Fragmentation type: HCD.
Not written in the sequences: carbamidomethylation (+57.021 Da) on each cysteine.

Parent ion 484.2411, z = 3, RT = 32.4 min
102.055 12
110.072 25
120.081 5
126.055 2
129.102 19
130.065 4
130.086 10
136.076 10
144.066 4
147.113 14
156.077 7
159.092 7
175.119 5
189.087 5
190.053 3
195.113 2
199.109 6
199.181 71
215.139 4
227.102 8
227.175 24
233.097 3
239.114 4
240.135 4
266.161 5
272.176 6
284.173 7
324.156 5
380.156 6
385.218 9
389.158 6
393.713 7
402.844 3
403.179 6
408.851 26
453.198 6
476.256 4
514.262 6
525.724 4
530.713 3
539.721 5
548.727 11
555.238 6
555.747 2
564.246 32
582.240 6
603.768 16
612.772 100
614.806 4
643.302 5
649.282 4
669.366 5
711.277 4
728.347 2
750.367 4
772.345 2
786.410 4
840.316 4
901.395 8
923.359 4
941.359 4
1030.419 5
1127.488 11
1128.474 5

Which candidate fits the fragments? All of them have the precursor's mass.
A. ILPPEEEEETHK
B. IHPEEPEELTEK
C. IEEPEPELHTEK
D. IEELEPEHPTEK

ILPPEEEEETHK, labeled A. Looking at matched b and y ions, we get 12 for A, 1 for B, 2 for C and 1 for D.

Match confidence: very strong
Ions assigned:
* 102.06 = imm(E)
* 110.07 = imm(H)
* 129.10 = y1-H2O
* 130.09 = y1-NH3
* 147.11 = y1
* 195.11 = internal PP
* 199.11 = internal PE-CO
* 199.18 = a2
* 227.10 = internal PE
* 227.18 = b2
* 239.11 = internal TH
* 266.16 = y2-H2O
* 284.17 = y2
* 324.16 = internal PPE
* 385.22 = y3
* 408.85 = y10+++
* 453.20 = internal PPEE
* 514.26 = y4
* 555.24 = y9-H2O++
* 564.25 = y9++
* 582.24 = internal PPEEE
* 603.77 = y10-H2O++
* 612.77 = y10++
* 643.30 = y5
* 772.35 = y6
* 901.40 = y7
* 1030.42 = y8
* 1127.49 = y9